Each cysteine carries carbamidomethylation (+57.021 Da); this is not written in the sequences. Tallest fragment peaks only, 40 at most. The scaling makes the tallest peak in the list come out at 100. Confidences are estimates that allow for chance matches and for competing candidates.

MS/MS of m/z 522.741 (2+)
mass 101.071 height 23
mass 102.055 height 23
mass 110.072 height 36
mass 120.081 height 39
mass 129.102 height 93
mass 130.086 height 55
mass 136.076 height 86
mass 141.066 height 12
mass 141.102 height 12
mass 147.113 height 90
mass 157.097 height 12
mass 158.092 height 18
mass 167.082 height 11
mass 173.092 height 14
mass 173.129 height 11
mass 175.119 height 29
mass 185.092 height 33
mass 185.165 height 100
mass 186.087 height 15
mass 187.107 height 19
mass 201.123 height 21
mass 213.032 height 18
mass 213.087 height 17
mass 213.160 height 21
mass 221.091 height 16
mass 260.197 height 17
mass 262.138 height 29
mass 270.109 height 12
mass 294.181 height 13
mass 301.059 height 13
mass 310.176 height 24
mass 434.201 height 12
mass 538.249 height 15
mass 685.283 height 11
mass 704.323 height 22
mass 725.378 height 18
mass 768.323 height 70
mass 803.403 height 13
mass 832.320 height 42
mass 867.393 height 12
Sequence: LVM(ox)M(ox)FEDK
Chance of being right: 99%
PTMs: oxidation on M3 and oxidation on M4; Monoisotopic mass: 1043.4668 Da; Bonds covered: 5 of 7; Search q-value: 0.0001; Source protein: Allograft inflammatory factor 1-like (aif1l, Q6PBZ5); Residues: 120-127; Precursor neutral mass: 1043.467 Da; Residues the ladder does not order: L1-V2, F5-E6
What each peak is: y1+ at 147.113, y2+ at 262.138, y4+ at 538.249, y5+ at 685.283, y6+ at 832.320, b2+ at 213.160, y1-H2O+ at 129.102, y1-NH3+ at 130.086, y6-CH4SO+ at 768.323, y7-CH4SO+ at 867.393, a2+ at 185.165, immonium E at 102.055, immonium F at 120.081

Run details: The biological source of the sample is Danio rerio. Experimental condition: material: larval heads. Digested with trypsin. Acquisition was done on Q Exactive. Multiply charged fragments may be listed at their singly charged m/z, since the data were charge-deconvoluted.